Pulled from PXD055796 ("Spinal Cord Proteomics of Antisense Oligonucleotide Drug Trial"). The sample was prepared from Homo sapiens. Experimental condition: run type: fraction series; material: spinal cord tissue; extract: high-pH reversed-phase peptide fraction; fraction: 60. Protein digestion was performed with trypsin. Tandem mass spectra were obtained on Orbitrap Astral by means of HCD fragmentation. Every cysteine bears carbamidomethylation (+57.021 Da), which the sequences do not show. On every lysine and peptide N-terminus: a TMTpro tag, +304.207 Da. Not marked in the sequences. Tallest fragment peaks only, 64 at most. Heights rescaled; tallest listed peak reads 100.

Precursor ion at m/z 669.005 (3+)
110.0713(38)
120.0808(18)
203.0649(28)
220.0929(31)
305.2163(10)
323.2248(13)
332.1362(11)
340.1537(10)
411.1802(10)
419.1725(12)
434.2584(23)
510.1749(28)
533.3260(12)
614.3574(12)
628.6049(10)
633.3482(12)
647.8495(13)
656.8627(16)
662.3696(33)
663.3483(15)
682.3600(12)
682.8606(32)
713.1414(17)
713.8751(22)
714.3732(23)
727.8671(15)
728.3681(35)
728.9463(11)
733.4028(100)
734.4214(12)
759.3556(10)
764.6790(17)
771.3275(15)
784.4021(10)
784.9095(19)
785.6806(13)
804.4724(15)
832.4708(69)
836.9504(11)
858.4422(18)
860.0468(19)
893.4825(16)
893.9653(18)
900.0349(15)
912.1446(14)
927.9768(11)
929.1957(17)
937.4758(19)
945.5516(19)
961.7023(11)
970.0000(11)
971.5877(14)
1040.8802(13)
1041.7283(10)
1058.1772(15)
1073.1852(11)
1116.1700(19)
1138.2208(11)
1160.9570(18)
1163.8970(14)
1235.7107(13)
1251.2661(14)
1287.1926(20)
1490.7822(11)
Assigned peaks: y2 = 220.0929, b1 = 434.2584, b2 = 533.3260, b3 = 662.3696, b4 = 733.4028, b5 = 832.4708, b6 = 945.5516, b9^2 = 647.8495, b10^2 = 727.8671, b11^2 = 784.4021, y2-NH3 = 203.0649, b14-H2O^2 = 927.9768, a5 = 804.4724, internal HCI = 411.1802, internal PDHC = 510.1749, H immonium = 110.0713, F immonium = 120.0808, cleaved tag = 305.2163, b11^2 13C = 784.9095
Sequence: EVEAVIPDHCIFASN
Probability correct: 99%
Modifications: only the fixed ones
Chemical formula: C82[13C]7H138N20[15N]2O28S
Backbone bonds with an ion: 10 of 14
Protein match: Trifunctional enzyme subunit alpha, mitochondrial (HADHA, P40939)
Location: 461-475
Precursor neutral mass: 2003.993 Da
Specificity: one end was not made by the enzyme